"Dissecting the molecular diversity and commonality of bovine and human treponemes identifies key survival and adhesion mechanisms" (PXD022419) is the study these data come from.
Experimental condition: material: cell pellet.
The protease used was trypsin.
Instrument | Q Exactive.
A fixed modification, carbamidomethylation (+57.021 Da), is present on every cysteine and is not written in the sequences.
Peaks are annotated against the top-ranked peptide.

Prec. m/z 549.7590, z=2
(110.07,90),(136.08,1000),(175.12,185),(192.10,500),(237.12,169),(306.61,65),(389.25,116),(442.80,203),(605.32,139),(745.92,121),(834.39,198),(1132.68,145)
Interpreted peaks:
mz,ion
175.12,y1 +R
389.25,y3 +TL
605.32,y5 +TD
834.39,y7 +ND
237.12,a2
136.08,imm. Y
Top candidate: YTNDTDTLR
ID confidence: high, 99%
Runners-up: nothing close
Mods: none
Molecular formula: C45H71N13O19
Cleavages seen: 4 of 8
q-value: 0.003
Measured neutral mass: 1097.503 Da